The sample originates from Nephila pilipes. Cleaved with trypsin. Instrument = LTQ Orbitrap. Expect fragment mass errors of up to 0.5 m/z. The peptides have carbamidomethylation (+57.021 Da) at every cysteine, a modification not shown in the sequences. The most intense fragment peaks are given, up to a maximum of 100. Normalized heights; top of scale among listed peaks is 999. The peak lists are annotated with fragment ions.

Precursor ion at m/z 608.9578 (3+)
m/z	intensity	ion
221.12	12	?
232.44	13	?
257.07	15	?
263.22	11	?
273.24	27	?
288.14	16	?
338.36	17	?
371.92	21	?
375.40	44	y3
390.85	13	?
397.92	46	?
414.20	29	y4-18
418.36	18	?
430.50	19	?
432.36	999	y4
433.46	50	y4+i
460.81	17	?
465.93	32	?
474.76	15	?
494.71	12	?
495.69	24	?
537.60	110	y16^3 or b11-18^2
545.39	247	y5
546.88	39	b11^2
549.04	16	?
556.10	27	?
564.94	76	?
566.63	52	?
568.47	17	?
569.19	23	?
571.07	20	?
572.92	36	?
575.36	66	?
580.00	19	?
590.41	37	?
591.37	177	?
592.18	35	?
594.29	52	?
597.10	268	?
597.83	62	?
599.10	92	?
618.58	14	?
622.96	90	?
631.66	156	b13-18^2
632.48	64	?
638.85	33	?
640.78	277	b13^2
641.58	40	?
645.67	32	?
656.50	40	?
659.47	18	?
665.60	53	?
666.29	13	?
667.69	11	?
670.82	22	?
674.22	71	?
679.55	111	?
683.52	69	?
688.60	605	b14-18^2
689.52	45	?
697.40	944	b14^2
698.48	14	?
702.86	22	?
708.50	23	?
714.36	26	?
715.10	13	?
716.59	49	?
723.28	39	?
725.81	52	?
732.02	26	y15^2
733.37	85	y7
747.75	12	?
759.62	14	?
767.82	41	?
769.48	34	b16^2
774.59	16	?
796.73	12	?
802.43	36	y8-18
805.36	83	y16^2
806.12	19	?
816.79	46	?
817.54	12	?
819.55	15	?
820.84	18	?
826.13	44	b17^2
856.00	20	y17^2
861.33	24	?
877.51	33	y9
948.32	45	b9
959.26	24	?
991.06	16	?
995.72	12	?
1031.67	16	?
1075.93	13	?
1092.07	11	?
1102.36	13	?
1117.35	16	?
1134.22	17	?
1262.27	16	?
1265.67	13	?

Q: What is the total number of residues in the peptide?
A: The peptide has 18 residues.

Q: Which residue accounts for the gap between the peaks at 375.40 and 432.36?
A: The gap is 56.96, which matches glycine (G), residue mass 57.02.

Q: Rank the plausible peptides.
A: NTM[+15.9949]DGGKDLGSGMLGSLR, 99%

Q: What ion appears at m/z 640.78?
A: The annotation at m/z 640.78 is b13^2, which stands for the first 13 residues (NTMDGGKDLGSGM), charge 2+.

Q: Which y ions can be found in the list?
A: y3, y4, y5, y7, y9, y15, y16 and y17.

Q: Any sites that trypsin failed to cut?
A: 1: after K7.